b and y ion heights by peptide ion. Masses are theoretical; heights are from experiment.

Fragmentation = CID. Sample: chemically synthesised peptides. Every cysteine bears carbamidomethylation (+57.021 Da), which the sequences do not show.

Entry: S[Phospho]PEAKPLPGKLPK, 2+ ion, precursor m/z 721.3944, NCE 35
  244.166; 8 [y2]
  265.058; 1 [b2]
  357.250; 3 [y3]
  394.101; 5 [b3]
  425.281; 2 [y8++]
  450.715; 2 [b8++]
  465.138; 5 [b4]
  489.329; 2 [y9++]
  524.847; 14 [y10++]
  542.366; 3 [y5]
  589.369; 33 [y11++]
  593.233; 6 [b5]
  599.815; 4 [b11++]
  637.895; 100 [y12++]
  639.419; 11 [y6]
  648.342; 4 [b12++]
  690.286; 6 [b6]
  752.503; 1 [y7]
  803.370; 4 [b7]
  849.556; 37 [y8]
  977.651; 7 [y9]
  1048.688; 7 [y10]
  1085.539; 1 [b10]
  1198.623; 4 [b11]

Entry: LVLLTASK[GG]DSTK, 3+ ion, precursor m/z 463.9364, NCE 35
  213.160; 10 [b2]
  326.244; 2 [b3]
  390.198; 2 [y6++]
  425.717; 2 [y7++]
  450.219; 2 [y4]
  476.241; 5 [y8++]
  532.783; 9 [y9++]
  589.325; 100 [y10++]
  638.859; 5 [y11++]
  779.389; 2 [y6]
  951.474; 2 [y8]

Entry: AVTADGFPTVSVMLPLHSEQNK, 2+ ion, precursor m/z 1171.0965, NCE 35
  458.225; 1 [b5]
  518.257; 2 [y4]
  605.289; 9 [y5]
  662.314; 8 [b7]
  741.393; 2 [y13++]
  742.348; 11 [y6]
  759.367; 1 [b8]
  840.443; 26 [y15++]
  855.432; 2 [y7]
  860.415; 1 [b9]
  913.977; 6 [y16++]
  942.488; 73 [y17++]
  952.485; 100 [y8]
  959.483; 5 [b10]
  1000.001; 8 [y18++]
  1035.520; 6 [y19++]
  1041.022; 1 [b20++]
  1046.515; 2 [b11]
  1065.569; 28 [y9]
  1086.044; 18 [y20++]
  1098.044; 3 [b21++]
  1135.578; 1 [y21++]
  1145.584; 2 [b12]
  1196.609; 29 [y10]
  1276.624; 3 [b13]
  1295.678; 13 [y11]
  1382.710; 52 [y12]
  1389.708; 6 [b14]
  1481.778; 7 [y13]
  1582.826; 4 [y14]
  1599.845; 1 [b16]
  1679.879; 90 [y15]
  1736.904; 7 [b17]
  1823.936; 2 [b18]
  1826.947; 2 [y16]
  1883.968; 5 [y17]
  1952.979; 3 [b19]
  1998.995; 2 [y18]

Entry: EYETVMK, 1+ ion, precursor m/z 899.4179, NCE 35
  278.153; 18 [y2]
  293.113; 18 [b2]
  377.222; 40 [y3]
  422.156; 8 [b3]
  478.269; 100 [y4]
  523.203; 30 [b4]
  607.312; 60 [y5]
  622.272; 98 [b5]
  753.312; 67 [b6]
  770.375; 80 [y6]

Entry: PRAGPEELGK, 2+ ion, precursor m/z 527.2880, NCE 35
  204.134; 28 [y2]
  254.161; 19 [b2]
  288.155; 2 [y5++]
  304.661; 3 [b6++]
  317.218; 51 [y3]
  325.198; 4 [b3]
  369.182; 12 [b7++]
  382.220; 7 [b4]
  400.711; 1 [y8++]
  425.725; 7 [b8++]
  446.261; 22 [y4]
  454.235; 10 [b9++]
  479.272; 2 [b5]
  575.304; 1 [y5]
  608.315; 35 [b6]
  672.356; 4 [y6]
  729.378; 9 [y7]
  737.358; 100 [b7]
  800.415; 21 [y8]
  850.442; 76 [b8]
  907.463; 52 [b9]